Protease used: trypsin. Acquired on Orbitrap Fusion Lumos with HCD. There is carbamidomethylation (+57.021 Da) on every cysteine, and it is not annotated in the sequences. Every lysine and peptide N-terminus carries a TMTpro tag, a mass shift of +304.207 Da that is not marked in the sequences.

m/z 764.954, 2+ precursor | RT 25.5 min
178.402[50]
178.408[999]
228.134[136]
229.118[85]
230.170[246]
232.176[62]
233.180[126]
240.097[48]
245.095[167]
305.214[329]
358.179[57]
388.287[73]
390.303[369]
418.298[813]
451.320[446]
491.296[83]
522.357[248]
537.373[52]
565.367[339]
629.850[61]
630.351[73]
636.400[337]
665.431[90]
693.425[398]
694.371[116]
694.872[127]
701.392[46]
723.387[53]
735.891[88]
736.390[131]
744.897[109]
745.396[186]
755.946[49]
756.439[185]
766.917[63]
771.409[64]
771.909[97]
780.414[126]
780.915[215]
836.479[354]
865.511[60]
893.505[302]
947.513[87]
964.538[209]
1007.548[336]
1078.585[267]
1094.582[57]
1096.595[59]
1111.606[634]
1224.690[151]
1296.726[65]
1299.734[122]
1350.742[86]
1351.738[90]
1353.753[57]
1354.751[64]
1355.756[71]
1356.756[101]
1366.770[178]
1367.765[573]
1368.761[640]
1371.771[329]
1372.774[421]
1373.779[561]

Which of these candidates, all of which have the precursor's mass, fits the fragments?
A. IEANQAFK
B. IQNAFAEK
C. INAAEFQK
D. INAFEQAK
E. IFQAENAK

Selected: E, IFQAENAK.

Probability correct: 0.99
Peak annotations: whole tag (305.214), a(1) (390.303), b(1) (418.298), y(1) (451.320), y(2) (522.357), a(2) (537.373), b(2) (565.367), y(3) (636.400), a(3) (665.431), b(3) (693.425), precursor-H2O++ (755.946), precursor-NH3++ (756.439), y(5) (836.479), a(5) (865.511), b(5) (893.505), y(6)-NH3 (947.513), y(6) (964.538), b(6) (1007.548), b(7) (1078.585), y(7)-NH3 (1094.582), y(7) (1111.606)